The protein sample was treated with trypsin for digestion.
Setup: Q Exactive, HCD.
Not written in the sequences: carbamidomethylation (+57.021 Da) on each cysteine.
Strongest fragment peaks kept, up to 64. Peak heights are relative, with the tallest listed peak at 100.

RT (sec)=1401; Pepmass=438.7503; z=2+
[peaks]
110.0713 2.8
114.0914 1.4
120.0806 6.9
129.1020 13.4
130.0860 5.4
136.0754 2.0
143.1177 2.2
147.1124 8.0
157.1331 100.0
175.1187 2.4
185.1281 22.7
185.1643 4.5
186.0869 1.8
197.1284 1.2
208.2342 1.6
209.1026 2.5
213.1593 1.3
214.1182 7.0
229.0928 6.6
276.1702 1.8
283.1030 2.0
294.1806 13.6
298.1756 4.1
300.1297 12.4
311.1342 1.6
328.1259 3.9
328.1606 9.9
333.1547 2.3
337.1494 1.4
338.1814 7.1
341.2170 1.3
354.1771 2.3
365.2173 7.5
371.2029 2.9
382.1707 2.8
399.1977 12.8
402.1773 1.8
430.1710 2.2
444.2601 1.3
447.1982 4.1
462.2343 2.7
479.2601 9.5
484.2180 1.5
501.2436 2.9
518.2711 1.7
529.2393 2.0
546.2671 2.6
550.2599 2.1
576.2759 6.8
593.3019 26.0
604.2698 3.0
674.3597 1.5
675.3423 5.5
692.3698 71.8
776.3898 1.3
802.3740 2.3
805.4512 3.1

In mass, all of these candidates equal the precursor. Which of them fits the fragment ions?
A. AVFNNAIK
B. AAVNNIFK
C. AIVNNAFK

Choice C, AIVNNAFK.

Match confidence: 99%
Fragment ions:
120.08 immonium F
129.10 y1-H2O
130.09 y1-NH3
147.11 y1
157.13 a2
185.13 b2
185.16 IV-CO internal
186.09 NA internal
213.16 IV internal
214.12 VN internal
229.09 NN internal
276.17 y2-H2O
294.18 y2
300.13 NNA internal
328.16 VNN internal
333.15 NAF internal
365.22 y3
399.20 VNNA internal
447.20 NNAF internal
462.23 y4-NH3
479.26 y4
576.28 y5-NH3
593.30 y5
675.34 y6-NH3
692.37 y6
805.45 y7